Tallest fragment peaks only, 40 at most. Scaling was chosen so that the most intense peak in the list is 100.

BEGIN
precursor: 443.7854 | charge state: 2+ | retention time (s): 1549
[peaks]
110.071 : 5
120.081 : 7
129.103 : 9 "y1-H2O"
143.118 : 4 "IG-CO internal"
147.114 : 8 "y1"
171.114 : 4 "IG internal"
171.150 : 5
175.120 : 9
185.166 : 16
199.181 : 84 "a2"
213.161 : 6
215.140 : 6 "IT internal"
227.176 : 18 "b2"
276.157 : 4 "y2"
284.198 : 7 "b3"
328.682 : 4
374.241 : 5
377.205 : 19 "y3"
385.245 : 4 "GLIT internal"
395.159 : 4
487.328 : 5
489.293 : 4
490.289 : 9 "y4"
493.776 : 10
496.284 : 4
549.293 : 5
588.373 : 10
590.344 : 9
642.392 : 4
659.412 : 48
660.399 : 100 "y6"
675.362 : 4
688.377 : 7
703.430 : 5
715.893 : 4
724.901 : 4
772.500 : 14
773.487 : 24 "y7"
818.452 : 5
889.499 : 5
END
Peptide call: LIGLITEK (0.50) / LIGLLTEK (0.50)
Measured neutral mass: 885.556 Da

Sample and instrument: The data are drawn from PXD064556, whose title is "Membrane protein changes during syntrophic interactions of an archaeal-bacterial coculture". Species in the dataset: Nitratidesulfovibrio vulgaris str. Hildenborough and Methanococcus maripaludis S2. Protease used: trypsin. These are HCD spectra acquired on Orbitrap Exploris 480.